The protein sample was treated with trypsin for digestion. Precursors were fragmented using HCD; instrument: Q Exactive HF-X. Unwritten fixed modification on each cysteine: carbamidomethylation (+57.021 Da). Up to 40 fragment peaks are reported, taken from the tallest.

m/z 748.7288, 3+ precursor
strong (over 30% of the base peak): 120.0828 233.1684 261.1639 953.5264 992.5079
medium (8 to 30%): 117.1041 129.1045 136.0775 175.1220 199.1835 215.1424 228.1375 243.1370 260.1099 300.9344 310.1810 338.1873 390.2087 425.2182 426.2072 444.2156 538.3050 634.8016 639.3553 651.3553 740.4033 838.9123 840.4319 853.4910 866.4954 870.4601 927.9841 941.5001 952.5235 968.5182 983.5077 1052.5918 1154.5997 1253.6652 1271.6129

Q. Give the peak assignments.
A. 175.1220 y1 +R | 425.2182 y3 +YS | 538.3050 y4 +I | 639.3553 y5 +T | 740.4033 y6 +T | 853.4910 y7 +L | 968.5182 y8 +D | 1154.5997 y9 +W | 927.9841 y16++ | 992.5079 y17++ +E | 261.1639 b2 +FI | 390.2087 b3 +E | 840.4319 y14-NH3++ | 983.5077 b17-NH3++ | 233.1684 a2 | 215.1424 int LT | 243.1370 int IE | 120.0828 imm. F | 136.0775 imm. Y

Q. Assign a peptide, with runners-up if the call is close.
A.
1. FIESAQATNKWDLTTIYSR, very high

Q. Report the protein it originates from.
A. Gfo/Idh/MocA family oxidoreductase (BTBSAS_160018, A0A1D2KBP8, Brochothrix thermosphacta), residues 16 to 34.